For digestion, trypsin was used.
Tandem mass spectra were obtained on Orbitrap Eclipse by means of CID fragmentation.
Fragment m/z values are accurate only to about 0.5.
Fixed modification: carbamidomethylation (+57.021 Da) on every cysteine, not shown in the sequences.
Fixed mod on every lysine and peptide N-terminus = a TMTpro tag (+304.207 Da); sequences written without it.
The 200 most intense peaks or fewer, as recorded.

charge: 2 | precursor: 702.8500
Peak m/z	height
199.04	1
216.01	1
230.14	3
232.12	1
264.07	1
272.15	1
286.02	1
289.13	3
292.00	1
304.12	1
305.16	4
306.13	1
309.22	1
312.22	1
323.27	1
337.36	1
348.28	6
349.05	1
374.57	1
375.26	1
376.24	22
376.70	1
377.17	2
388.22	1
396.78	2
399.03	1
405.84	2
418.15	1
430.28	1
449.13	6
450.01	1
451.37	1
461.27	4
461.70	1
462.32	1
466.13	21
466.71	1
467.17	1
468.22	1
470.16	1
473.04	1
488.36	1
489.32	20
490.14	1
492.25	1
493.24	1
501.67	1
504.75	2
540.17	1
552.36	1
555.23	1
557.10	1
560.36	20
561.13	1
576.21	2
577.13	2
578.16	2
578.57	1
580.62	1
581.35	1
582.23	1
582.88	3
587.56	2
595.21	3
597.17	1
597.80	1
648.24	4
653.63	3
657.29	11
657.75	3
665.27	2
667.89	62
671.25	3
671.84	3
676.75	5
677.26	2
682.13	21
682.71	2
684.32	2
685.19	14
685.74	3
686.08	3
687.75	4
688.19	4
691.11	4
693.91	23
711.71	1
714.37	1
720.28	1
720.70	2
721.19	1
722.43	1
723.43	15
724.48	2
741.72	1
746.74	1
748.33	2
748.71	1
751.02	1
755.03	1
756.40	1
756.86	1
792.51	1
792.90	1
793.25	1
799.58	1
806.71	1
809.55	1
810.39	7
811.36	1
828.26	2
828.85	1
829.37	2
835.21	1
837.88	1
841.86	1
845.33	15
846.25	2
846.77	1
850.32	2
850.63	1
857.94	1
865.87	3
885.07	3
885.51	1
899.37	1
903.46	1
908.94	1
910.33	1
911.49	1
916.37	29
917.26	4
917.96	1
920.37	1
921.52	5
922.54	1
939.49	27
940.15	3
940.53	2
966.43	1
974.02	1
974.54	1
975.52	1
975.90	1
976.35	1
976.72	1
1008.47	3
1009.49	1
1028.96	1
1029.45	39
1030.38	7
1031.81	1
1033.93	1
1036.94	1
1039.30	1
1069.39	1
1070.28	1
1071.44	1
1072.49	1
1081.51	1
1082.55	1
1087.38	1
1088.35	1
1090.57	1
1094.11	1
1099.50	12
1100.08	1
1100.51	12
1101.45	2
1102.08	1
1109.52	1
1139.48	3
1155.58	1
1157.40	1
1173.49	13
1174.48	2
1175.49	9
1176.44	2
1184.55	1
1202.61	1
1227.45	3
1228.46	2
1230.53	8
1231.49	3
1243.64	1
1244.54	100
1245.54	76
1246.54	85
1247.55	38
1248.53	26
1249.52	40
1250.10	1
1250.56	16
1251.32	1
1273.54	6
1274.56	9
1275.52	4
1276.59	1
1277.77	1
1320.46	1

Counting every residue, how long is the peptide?
9 residues.

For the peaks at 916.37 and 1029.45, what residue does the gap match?
The spacing comes out at 113.08. That corresponds to leucine or isoleucine (L/I), residue mass 113.08.

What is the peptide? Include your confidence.
ALAYSECMR - 0.99

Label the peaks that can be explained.
1029.45 is y8; 916.37 is y7; 939.49 is b6; 693.91 is parent-H2O^2+; 376.24 is b1; 682.13 is y5; 466.13 is y3; 489.32 is b2; 560.36 is b3; 723.43 is b4; 845.33 is y6; 1099.50 is b7; 1230.53 is b8; 810.39 is b5; 1030.38 is y8 13C; 449.13 is y3-NH3; 348.28 is a1; 921.52 is b6-H2O; 461.27 is a2; 917.26 is y7 13C; 595.21 is y4; 1231.49 is b8 13C; 665.27 is y5-NH3; 828.26 is y6-NH3; 846.25 is y6 13C; 724.48 is b4 13C; 490.14 is b2 13C; 811.36 is b5 13C; 450.01 is y3-NH3 13C; 922.54 is b6-H2O 13C

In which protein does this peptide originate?
Lipoprotein (KY5_7457, A0A291QM08), residues 47 to 55.

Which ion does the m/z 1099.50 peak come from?
At m/z 1099.50 the ion is b7, which denotes the first 7 residues (ALAYSEC), charge 1+.

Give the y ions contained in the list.
y3, y4, y5, y6, y7 and y8.